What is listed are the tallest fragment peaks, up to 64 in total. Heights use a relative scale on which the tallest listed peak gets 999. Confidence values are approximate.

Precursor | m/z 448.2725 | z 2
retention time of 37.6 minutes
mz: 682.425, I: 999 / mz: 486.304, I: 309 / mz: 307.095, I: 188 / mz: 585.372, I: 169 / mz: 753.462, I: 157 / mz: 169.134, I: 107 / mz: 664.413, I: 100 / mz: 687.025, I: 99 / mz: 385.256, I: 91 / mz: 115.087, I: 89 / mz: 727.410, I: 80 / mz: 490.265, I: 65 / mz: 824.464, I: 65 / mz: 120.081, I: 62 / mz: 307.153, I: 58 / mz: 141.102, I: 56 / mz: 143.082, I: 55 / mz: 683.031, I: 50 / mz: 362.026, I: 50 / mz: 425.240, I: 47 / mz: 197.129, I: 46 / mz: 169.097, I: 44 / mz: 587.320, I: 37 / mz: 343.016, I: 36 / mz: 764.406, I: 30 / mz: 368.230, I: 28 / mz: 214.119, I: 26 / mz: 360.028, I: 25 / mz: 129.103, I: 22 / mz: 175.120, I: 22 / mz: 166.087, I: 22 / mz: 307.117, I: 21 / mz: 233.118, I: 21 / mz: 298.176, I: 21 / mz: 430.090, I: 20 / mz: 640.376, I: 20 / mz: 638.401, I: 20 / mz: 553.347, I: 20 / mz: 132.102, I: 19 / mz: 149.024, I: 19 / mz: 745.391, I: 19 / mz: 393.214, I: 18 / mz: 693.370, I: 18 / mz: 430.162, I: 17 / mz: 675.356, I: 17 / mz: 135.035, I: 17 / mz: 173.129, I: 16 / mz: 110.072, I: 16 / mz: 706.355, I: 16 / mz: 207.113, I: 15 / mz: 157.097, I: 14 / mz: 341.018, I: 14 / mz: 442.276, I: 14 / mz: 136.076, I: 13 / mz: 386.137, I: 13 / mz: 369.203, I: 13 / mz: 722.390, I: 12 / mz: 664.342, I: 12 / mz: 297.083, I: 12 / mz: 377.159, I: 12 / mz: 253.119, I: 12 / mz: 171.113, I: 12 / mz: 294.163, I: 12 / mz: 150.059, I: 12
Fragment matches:
mz,ion
175.120,y1 +R
385.256,y3 +PL
486.304,y4 +T
585.372,y5 +V
682.425,y6 +P
753.462,y7 +A
143.082,b2 +AA
214.119,b3 +A
368.230,y3-NH3
664.413,y6-H2O
115.087,a2
141.102,AP-CO internal
169.097,AP internal
169.134,PV-CO internal
197.129,PV internal
298.176,PVT internal
Best candidate: AAAPVTPLR
Assignment confidence: firm, 99%
Modified residues: none
Elemental formula: C40H70N12O11
Monoisotopic mass: 894.5287 Da
Mass error: +1.9 ppm
Explained intensity: 62%
Measured neutral mass: 894.530 Da

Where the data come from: Sample from Homo sapiens. Conditions of this sample: material: primary tumor tissue (colon); clinical group: gastrointestinal stromal tumor; extract: HLA class I peptides (W6/32 immunoprecipitation). The peptides were analyzed without enzymatic digestion. Spectrometer: Orbitrap Ascend.